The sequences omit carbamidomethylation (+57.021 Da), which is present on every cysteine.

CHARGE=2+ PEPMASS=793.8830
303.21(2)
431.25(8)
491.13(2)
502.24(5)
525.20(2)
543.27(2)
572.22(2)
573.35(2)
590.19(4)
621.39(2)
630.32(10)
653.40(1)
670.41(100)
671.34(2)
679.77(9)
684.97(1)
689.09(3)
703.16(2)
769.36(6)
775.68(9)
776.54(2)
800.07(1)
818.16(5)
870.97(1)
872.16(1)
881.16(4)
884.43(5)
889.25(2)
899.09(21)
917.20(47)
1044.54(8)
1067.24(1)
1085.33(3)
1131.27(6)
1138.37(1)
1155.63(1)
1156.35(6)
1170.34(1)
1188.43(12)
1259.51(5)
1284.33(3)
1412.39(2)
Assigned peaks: y2+ +QR (303.21) | y3+ +Q (431.25) | y4+ +A (502.24) | y6+ +PA (670.41) | y7+ +V (769.36) | y8+ +D (884.43) | y9+ +C (1044.54) | y10+ +S (1131.27) | y11+ +G (1188.43) | y12+ +A (1259.51) | y12++ (630.32) | y13++ +V (679.77) | b8+ (818.16) | b9+ +V (917.20) | b11+ +PA (1085.33) | b12+ +A (1156.35) | b13+ +Q (1284.33) | b14+ +Q (1412.39) | b9-H2O+ (899.09) | y6+ isotope (671.34)
Best candidate: EVVAGSCDVPAAQQR - 0.99
Mods: only the fixed ones | Molecular formula: C64H107N21O24S | Mass error: -0.3 ppm | Backbone bonds with an ion: 12 of 14 | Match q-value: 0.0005 | Measured neutral mass: 1585.751 Da | Stretches of unproven order: E1-V2, P10-A11

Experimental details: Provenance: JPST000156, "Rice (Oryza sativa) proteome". This sample is of Oryza sativa origin. Sample details: material: undifferentiated cultured cells; extract: tryptic digest; fraction: SCX fraction 1. The peptides result from digestion with trypsin. Data were collected on LTQ Orbitrap. Low-resolution MS/MS; allow 0.5 m/z on fragment masses.